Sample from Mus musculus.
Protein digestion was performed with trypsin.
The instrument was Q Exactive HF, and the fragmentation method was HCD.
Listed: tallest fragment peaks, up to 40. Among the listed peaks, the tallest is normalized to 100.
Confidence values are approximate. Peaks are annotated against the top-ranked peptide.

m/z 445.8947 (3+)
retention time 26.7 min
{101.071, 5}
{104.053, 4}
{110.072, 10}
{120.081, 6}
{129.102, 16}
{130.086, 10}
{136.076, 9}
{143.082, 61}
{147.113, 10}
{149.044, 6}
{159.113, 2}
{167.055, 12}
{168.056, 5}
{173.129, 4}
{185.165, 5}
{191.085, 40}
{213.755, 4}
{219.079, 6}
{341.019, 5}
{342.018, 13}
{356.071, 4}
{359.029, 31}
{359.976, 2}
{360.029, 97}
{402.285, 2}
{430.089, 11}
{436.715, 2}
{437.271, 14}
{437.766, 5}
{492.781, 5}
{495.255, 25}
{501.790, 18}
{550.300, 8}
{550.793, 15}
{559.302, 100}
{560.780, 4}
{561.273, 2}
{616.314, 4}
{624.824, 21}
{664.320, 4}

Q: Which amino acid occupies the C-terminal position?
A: Lysine, symbol K.

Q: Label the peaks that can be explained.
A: imm M = 104.053, y(1)-H2O = 129.102, y(1)-NH3 = 130.086, y(1) = 147.113, a(2) = 191.085, b(2) = 219.079, y(3) = 402.285, y(7)++ = 437.271, y(8)-H2O++ = 492.781, y(8)++ = 501.790, y(9)-H2O++ = 550.300, y(9)-NH3++ = 550.793, y(9)++ = 559.302, y(10)-NH3++ = 616.314, y(10)++ = 624.824

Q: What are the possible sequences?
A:
  SMDESRLDRVK, 99%

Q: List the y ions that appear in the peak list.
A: y1, y3, y7, y8, y9 and y10.

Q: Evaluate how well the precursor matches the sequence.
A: The m/z calculates to 445.8944, so the error is +0.8 ppm.

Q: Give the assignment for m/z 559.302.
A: At m/z 559.302 the ion is y(9)++, which denotes the last 9 residues (DESRLDRVK), charge 2+.

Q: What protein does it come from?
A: Ras/Rap GTPase-activating protein SynGAP (Syngap1, F6SEU4), residues 1183 to 1193.